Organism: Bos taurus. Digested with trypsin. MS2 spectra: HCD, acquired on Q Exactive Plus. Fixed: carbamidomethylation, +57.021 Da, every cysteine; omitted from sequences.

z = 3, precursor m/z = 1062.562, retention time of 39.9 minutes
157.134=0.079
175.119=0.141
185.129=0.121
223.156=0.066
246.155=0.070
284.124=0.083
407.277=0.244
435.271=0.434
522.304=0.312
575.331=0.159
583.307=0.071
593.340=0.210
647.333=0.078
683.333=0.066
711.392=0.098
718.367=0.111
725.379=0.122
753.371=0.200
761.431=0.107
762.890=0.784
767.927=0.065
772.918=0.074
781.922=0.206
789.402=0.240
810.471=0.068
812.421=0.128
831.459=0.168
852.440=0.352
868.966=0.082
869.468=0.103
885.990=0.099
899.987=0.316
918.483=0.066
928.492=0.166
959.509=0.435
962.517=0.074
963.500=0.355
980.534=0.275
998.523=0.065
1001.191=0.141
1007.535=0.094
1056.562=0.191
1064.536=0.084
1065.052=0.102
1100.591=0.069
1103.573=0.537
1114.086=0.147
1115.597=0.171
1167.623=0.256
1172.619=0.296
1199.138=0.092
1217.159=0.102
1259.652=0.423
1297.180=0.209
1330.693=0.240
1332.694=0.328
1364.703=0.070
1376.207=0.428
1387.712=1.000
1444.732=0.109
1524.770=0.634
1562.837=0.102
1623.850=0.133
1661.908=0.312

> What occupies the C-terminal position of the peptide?
That is arginine (R).

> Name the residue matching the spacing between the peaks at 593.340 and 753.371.
Delta = 160.031; match: cysteine (C) with carbamidomethylation (residue mass 160.031).

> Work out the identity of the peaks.
1387.712 -> y15, 762.890 -> y16^2, 1524.770 -> y16, 1103.573 -> y23^2, 959.509 -> y9, 435.271 -> b4, 1376.207 -> y28^2, 1259.652 -> y13, 963.500 -> b9-NH3, 852.440 -> b8, 1332.694 -> y27^2, 899.987 -> b17^2, 522.304 -> b5, 1661.908 -> b16, 1172.619 -> y12, 980.534 -> b9, 1167.623 -> y24^2, 407.277 -> a4, 789.402 -> y7, 1330.693 -> y14, 593.340 -> b6, 1297.180 -> y26^2, 781.922 -> b15^2, 753.371 -> b7, 1056.562 -> precursor-H2O^3, 1115.597 -> y11, 831.459 -> b16^2, 928.492 -> b18^2, 575.331 -> b6-H2O, 1114.086 -> b23^2, 1001.191 -> y30^3, 175.119 -> y1, 1623.850 -> y17, 812.421 -> y17^2, 725.379 -> b14^2, 185.129 -> b2, 718.367 -> y6, 1444.732 -> y29^2, 869.468 -> y18^2 13C, 1217.159 -> y25^2, 1562.837 -> b15, 1007.535 -> b20^2, 1199.138 -> b25^2, 284.124 -> internal-PGE, 868.966 -> y18^2, 157.134 -> a2, 647.333 -> y5, 962.517 -> b9-H2O, 772.918 -> b15-H2O^2, 583.307 -> internal-PGESVL, 246.155 -> y2, 998.523 -> b20-H2O^2

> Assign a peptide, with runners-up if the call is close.
  ALLHSACVKPGESVLVHGASGGVGIAACQIAR (secure)